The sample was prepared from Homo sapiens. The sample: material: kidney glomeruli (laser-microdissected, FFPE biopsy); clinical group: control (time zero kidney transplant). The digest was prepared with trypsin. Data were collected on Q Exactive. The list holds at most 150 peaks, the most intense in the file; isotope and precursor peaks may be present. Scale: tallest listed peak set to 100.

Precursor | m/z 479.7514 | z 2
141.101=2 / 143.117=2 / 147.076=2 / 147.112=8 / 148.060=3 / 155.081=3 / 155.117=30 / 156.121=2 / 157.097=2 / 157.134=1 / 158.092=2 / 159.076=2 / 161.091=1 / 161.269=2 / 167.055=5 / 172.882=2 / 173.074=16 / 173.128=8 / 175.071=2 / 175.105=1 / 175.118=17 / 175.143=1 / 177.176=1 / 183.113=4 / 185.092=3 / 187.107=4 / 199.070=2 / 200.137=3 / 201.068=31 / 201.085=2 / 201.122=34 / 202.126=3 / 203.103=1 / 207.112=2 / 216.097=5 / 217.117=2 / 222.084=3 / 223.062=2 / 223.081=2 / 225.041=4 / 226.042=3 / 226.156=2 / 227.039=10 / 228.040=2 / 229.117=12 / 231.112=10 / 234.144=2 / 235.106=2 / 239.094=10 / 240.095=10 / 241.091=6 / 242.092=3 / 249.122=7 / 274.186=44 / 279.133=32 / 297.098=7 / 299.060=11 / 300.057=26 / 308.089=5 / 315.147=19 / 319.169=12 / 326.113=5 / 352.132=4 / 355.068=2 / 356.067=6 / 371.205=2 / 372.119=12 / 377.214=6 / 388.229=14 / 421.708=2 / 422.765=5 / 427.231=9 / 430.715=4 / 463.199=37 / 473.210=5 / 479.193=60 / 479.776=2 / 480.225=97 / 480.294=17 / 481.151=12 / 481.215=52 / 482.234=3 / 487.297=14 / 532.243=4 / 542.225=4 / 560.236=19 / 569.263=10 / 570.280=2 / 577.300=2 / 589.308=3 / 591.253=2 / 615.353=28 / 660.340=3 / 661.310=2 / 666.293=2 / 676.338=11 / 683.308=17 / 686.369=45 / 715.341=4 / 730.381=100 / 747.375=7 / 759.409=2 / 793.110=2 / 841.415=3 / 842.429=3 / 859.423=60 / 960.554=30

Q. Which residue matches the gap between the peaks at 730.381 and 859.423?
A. They sit 129.042 apart, and that matches glutamate (E) (residue mass 129.043).

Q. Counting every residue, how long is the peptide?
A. 8 residues long.

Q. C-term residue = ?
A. Residue: arginine (R).

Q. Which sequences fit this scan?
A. VEDQVNVR [0.99]

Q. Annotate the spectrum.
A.
mz,ion
158.092,y1-NH3
175.118,y1
201.122,a2
202.126,a2 isotope
229.117,b2
274.186,y2
371.205,y3-NH3
388.229,y3
487.297,y4
615.353,y5
730.381,y6
841.415,y7-H2O
859.423,y7

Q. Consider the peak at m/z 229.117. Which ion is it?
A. m/z 229.117 represents b2, namely the first 2 residues (VE), charge 1+.

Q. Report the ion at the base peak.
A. The signal at m/z 730.381 corresponds to y6, namely the last 6 residues (DQVNVR), charge 1+.

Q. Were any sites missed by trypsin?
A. Missed cleavages: none.